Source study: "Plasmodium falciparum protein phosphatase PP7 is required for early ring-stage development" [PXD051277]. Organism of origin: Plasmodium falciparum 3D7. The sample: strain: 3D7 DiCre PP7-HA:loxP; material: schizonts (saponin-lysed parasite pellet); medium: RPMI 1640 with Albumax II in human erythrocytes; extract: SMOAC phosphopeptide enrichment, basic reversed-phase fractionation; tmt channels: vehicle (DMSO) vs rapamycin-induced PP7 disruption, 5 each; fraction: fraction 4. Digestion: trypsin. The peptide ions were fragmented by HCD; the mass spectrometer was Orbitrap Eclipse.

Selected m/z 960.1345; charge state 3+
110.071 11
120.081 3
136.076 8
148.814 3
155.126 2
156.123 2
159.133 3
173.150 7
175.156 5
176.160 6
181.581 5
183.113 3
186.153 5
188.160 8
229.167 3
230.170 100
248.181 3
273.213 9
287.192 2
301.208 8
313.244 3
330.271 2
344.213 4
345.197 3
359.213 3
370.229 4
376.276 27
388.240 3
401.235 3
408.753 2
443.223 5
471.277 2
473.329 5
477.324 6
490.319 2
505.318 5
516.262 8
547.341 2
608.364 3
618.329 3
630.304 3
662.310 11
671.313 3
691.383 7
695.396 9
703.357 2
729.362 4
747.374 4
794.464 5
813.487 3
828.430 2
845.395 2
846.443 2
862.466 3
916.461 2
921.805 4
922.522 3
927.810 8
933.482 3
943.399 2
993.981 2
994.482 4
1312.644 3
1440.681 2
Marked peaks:
376.276: y1+ +K[+229.1629]
477.324: y2+ +T
608.364: y3+ +M
695.396: y4+ +S
794.464: y5+ +V
922.522: y6+ +Q
301.208: b1+ +[+229.1629]-A
388.240: b2+ +S
618.329: b4+ +TE
747.374: b5+ +E
846.443: b6+ +V
933.482: b7+ +S
370.229: b2-H2O+
471.277: b3-H2O+
729.362: b5-H2O+
828.430: b6-H2O+
993.981: b16-H3PO4++
273.213: a1+
230.170: tag ion
994.482: b16-H3PO4++ iso1
Possible peptides:
1) [+229.1629]-ASTEEVSQERSENS[+79.9663]IQVSMTK[+229.1629] 40%
2) [+229.1629]-ASTEEVS[+79.9663]QERSENSIQVSMTK[+229.1629] 30%
3) [+229.1629]-ASTEEVSQERS[+79.9663]ENSIQVSMTK[+229.1629] 30%
Protein match: Endonuclease ALBA3 (ALBA3, Q8IJX8)
Protein positions: 2-22
Measured neutral mass: 2877.382 Da